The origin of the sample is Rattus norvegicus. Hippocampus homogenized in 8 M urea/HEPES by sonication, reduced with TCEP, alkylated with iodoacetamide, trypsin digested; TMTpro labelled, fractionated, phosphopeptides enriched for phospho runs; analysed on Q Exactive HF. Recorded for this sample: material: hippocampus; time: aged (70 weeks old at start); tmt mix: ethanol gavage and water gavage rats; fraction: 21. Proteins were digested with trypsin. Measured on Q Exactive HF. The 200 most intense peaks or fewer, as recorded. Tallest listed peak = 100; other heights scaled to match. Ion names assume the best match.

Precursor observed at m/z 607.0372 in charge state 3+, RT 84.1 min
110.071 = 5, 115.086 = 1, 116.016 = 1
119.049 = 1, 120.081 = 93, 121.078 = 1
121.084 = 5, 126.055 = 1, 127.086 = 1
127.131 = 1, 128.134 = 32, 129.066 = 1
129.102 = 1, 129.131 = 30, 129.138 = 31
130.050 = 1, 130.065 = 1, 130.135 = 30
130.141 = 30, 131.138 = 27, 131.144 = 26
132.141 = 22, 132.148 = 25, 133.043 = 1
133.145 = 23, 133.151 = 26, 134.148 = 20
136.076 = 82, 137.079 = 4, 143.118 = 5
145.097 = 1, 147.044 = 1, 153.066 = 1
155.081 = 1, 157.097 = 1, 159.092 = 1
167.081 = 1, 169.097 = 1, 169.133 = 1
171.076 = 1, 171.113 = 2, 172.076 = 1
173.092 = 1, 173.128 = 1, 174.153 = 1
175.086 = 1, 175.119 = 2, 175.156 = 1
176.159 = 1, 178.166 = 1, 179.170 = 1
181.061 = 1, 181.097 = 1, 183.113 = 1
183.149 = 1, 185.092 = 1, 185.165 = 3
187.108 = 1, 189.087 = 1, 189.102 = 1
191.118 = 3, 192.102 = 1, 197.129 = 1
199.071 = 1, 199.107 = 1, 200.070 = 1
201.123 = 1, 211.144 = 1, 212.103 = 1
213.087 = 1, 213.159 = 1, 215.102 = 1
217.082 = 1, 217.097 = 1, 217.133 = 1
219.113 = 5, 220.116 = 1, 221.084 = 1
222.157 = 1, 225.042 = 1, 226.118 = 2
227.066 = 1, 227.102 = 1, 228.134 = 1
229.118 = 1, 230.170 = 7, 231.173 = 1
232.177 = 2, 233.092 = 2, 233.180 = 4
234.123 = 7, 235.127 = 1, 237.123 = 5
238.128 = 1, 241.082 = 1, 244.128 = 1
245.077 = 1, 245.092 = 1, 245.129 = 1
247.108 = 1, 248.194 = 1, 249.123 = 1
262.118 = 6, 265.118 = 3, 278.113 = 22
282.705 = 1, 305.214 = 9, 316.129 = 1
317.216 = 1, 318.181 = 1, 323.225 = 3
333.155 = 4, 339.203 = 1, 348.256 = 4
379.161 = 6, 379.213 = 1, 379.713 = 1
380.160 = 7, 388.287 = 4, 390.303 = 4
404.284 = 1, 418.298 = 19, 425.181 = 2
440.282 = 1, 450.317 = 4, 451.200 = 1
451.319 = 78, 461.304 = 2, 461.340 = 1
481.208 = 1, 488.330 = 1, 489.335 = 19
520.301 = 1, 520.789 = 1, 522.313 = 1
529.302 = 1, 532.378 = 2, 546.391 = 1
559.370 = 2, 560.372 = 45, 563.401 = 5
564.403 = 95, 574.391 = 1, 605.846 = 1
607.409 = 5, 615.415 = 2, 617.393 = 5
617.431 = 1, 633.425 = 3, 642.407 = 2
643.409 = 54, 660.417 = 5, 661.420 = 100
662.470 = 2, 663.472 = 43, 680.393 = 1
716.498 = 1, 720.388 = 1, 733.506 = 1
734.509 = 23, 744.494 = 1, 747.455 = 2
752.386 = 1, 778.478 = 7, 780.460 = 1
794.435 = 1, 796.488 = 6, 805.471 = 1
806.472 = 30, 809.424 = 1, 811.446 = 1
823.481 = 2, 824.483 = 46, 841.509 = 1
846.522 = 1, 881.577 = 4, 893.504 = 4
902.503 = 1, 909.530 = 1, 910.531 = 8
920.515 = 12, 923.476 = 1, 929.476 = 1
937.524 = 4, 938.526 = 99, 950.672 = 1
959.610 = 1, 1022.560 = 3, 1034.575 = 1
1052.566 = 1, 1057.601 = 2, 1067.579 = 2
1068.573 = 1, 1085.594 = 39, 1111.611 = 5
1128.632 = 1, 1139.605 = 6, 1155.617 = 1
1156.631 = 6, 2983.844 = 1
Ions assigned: imm F (120.081) | imm F M+1 (121.084) | reporter ion (127.131) | reporter ion (128.134) | reporter ion (129.131) | reporter ion (129.138) | reporter ion (130.135) | reporter ion (130.141) | reporter ion (131.138) | reporter ion (131.144) | reporter ion (132.141) | reporter ion (132.148) | reporter ion (133.145) | reporter ion (133.151) | reporter ion (134.148) | imm Y (136.076) | imm Y M+1 (137.079) | int. AV-CO (143.118) | int. AT-CO (145.097) | int. AT-H2O (155.081) | int. AV (171.113) | int. AT (173.092) | int. VL-CO (185.165) | int. FA-CO (191.118) | int. VL (213.159) | int. FA (219.113) | int. FA M+1 (220.116) | int. AAT-H2O (226.118) | int. NF-CO (234.123) | int. NF-CO M+1 (235.127) | int. TY-CO (237.123) | int. TY-CO M+1 (238.128) | int. AAT (244.128) | int. TY-H2O (247.108) | int. NF (262.118) | int. TY (265.118) | int. YN (278.113) | y(2)++ (282.705) | intact tag (305.214) | int. FAV (318.181) | int. NFA (333.155) | int. TYN (379.161) | a(1) (390.303) | b(1) (418.298) | int. YNF (425.181) | y(1) (451.319) | a(2) (461.340) | b(2) (489.335) | a(3) (532.378) | y(2)-H2O (546.391) | b(3) (560.372) | y(2) (564.403) | a(4) (633.425) | b(4)-H2O (643.409) | b(4) (661.420) | y(3) (663.472) | y(4)-H2O (716.498) | y(4) (734.509) | a(5) (796.488) | b(5)-H2O (806.472) | b(5) (824.483) | y(5) (881.577) | a(6) (910.531) | b(6)-H2O (920.515) | b(6) (938.526) | a(7) (1057.601) | b(7)-H2O (1067.579) | b(7) (1085.594) | a(8) (1128.632) | b(8)-NH3 (1139.605) | b(8) (1156.631)
Rank 1: (+304.21)-IAATYNFAVLK(+304.21)
Estimated confidence: confident
Could also be: none found
Formula: C74[13C]14H141N15[15N]4O21 | Mass error: -0.2 ppm | Matched intensity: 89% | Cleavages seen: 10 of 10 | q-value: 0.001 | Measured neutral mass: 1818.090 Da | Peptide ends: one end was not made by the enzyme